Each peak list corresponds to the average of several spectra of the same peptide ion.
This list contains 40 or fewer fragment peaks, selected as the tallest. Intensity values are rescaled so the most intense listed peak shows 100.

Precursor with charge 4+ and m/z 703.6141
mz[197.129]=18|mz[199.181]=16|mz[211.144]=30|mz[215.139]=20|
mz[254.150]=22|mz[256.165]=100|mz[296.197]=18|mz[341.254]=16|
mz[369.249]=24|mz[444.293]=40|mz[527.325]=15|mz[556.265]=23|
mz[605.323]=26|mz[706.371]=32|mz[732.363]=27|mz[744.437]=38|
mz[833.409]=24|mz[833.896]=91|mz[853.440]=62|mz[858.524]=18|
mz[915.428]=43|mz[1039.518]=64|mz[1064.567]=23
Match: AALISALQTLYPEC(cam)SIYDRSDVAVR
Probability correct: 90%
PTMs: carbamidomethylation on C14 | Share of listed intensity explained: 47% | Backbone bonds with an ion: 5 of 24 | From protein: Ribosomal RNA large subunit methyltransferase I (rlmI, P75876) | Position in protein: 138-162 | Protein's organism: Escherichia coli | Order not fixed by the main ion series: A1-L3, S5-L10, P12-D21, V22-R25
Annotation: 444.293 y4, 833.896 y14++, 556.265 y14+++, 915.428 y15++, 256.165 b3, 369.249 b4, 341.254 a4, 197.129 int(TL-H2O), 215.139 int(TL)

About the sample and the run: The specimen is from Escherichia coli. Acquired with HCD fragmentation.